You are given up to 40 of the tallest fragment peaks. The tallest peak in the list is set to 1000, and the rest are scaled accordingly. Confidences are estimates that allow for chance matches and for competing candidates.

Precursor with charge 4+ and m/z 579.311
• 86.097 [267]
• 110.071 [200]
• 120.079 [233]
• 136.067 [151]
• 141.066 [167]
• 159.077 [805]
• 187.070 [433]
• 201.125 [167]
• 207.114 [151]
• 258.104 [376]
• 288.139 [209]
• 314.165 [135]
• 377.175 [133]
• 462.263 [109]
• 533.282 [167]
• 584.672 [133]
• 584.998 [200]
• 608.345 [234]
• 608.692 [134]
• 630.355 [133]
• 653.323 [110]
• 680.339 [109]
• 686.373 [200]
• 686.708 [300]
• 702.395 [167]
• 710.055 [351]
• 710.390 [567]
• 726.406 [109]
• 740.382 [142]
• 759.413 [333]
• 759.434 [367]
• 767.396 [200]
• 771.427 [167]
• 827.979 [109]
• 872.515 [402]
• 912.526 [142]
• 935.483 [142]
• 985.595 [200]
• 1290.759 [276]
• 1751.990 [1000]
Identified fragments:
m/z 86.097: imm L/I
m/z 110.071: imm H
m/z 120.079: imm F
m/z 159.077: a2
m/z 187.070: b2
m/z 258.104: b3
m/z 584.672: y16+++
m/z 608.345: y17+++
m/z 686.373: y19+++
m/z 686.708: y19+++ isotope
m/z 702.395: y6
m/z 710.055: y20+++
m/z 710.390: y20+++ isotope
m/z 759.434: y7
m/z 771.427: y14++
m/z 827.979: y15++
m/z 872.515: y8
m/z 985.595: y9
m/z 1290.759: y12
m/z 1751.990: y16
Peptide: DAASFAPLHNPAHLIGIEEALK
ID confidence: 99%
Calculated mass: 2313.2117 Da
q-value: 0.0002
Source protein: Acetate kinase (ackA, P0A6A5)
Residues: 115-136
Protein's organism: Escherichia coli
Precursor neutral mass: 2313.215 Da
Order not fixed by the main ion series: D1-A2, S4-F5, H9-N10, P11-H13, I17-K22

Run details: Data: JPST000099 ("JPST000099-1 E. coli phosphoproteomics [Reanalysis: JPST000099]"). The analysed material came from Escherichia coli. Sample conditions: extract: phosphopeptide enrichment. Peptides were generated by digestion with trypsin. Spectra were acquired on TripleTOF 5600.